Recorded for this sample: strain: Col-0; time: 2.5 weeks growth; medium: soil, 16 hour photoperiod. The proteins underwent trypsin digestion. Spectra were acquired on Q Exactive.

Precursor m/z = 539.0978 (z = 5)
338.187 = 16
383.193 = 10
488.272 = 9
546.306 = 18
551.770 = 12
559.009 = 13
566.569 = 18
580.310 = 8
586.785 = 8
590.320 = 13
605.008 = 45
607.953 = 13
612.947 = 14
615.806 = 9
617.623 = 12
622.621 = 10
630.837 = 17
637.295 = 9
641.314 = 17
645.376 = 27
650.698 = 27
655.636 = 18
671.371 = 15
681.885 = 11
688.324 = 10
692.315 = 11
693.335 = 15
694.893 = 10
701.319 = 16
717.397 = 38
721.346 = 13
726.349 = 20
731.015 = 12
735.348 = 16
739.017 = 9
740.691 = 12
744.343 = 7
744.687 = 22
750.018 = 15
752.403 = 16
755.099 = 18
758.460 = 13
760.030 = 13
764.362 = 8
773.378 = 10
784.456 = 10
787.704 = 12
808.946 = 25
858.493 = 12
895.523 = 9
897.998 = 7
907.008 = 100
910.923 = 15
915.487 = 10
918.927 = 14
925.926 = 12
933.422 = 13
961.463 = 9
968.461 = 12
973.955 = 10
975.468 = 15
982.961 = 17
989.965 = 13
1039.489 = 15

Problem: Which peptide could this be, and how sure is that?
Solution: EADLISLHPVLDKTTYHLVNKER
Probability: 99%

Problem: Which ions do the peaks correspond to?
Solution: 907.008 = y15²⁺, 605.008 = y15³⁺, 717.397 = y18³⁺, 650.698 = y16³⁺, 645.376 = y5, 808.946 = y13²⁺, 546.306 = y4, 755.099 = y19³⁺, 630.837 = y10²⁺, 752.403 = y12²⁺, 338.187 = internal-SLH, 758.460 = y6, 858.493 = y14²⁺, 694.893 = y11²⁺, 895.523 = y7, 580.310 = y9²⁺, 897.998 = y15-H2O²⁺

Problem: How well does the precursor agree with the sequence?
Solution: By calculation the m/z is 539.0951, which means an error of +5.0 ppm.

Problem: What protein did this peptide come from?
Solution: Glycerate dehydrogenase HPR, peroxisomal (HPR, Q9C9W5), residues 236 to 258; it is shared, with other genes numbering 2.